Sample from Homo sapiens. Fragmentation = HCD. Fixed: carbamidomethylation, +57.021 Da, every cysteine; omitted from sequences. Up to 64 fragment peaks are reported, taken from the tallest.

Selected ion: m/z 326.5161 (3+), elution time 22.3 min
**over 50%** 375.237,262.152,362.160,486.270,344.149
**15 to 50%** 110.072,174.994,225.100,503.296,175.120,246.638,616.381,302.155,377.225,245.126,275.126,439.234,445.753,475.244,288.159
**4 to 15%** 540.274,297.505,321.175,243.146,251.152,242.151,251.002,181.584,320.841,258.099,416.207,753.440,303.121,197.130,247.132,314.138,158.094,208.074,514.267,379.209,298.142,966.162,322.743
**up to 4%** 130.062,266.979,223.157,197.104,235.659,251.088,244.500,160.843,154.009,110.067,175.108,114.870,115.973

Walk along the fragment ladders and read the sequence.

The precursor is at m/z 326.5161, its charge is 3+, and its neutral mass is 976.526 Da.

Reading the y ions from the C-terminus, with water plus a proton (19.018) as the start:
y1 175.120: +156.102 = R
y2 262.152: +87.032 = S
y3 375.237: +113.085 = L/I
y4 503.296: +128.059 = Q
y5 616.381: +113.085 = L/I
y6 753.440: +137.059 = H
Interval from the last y ion to the full peptide (MH+): 224.09 = a gap consistent with H + S

Series: b; read from: N-terminus; start: a proton (1.007):
b2 225.100: +224.093 = a gap consistent with H + S
b3 362.160: +137.060 = H
b4 475.244: +113.084 = L/I

Reading, N- to C-terminus: <gap 224.093>HLQLSR (unresolved stretches are given as masses). Read L as L or I.

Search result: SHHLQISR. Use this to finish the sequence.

224.093: SH, 224.091 by calculation
Whole peptide: calculated 976.520 Da, measured 976.526.

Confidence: 99%
Assigned peaks:
  375.237 y3
  262.152 y2
  362.160 b3
  486.270 y4-NH3
  344.149 b3-H2O
  110.072 imm H
  225.100 b2
  503.296 y4
  175.120 y1
  616.381 y5
  302.155 b5 2+
  377.225 y6 2+
  245.126 y2-NH3
  275.126 int. HH
  445.753 y7 2+
  475.244 b4
  297.505 y7 3+
  243.146 y4-H2O 2+
  251.152 int. HL
  242.151 int. LQ
  181.584 b3 2+
  320.841 precursor-NH3 3+
  753.440 y6
  247.132 int. HH-CO
  158.094 y1-NH3
  379.209 int. HLQ
  223.157 int. HL-CO
  197.104 a2